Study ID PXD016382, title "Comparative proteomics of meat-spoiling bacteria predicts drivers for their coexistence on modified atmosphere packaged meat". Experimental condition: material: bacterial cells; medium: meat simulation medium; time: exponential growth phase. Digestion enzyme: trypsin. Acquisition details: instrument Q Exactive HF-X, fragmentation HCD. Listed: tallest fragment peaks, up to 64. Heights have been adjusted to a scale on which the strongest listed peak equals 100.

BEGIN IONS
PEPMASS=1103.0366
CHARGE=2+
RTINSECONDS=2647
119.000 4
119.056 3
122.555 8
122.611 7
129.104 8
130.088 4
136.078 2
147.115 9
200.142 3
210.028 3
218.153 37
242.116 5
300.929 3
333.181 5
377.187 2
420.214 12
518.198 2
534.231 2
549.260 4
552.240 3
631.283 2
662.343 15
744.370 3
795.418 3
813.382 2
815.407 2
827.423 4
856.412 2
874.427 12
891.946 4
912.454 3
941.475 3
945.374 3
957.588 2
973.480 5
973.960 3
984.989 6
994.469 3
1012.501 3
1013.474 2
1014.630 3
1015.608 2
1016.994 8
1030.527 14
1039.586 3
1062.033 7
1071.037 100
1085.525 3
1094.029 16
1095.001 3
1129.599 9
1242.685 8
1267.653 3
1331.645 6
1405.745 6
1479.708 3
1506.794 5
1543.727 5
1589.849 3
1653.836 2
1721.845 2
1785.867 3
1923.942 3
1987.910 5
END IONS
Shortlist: {"ATSYEM[Oxidation]TYIVRPDLESDAK": "confident, 99%"}
Elemental formula: C95H149N23O35S
Calculated mass: 2204.0307 Da
Bonds covered: 16 of 18
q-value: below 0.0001
Observed mass: 2204.059 Da
Matched peaks: 129.104 = y1-H2O, 130.088 = y1-NH3, 136.078 = Imm-Y, 147.115 = y1, 200.142 = y2-H2O, 218.153 = y2, 242.116 = b3-H2O, 333.181 = y3, 420.214 = y4, 534.231 = b5-H2O, 549.260 = y5, 552.240 = b5, 662.343 = y6, 795.418 = y14-CH4SO++, 827.423 = y14++, 856.412 = y8-H2O, 874.427 = y8, 891.946 = y15++, 941.475 = y16-CH4SO++, 945.374 = b8-H2O, 973.480 = y16++, 984.989 = y17-CH4SO++, 994.469 = b17++, 1016.994 = y17++, 1030.527 = y9, 1071.037 = precursor-CH4SO++, 1094.029 = precursor-H2O++, 1129.599 = y10, 1242.685 = y11, 1267.653 = b11-CH4SO, 1331.645 = b11, 1405.745 = y12, 1506.794 = y13, 1543.727 = b13, 1653.836 = y14, 1785.867 = b15, 1987.910 = b17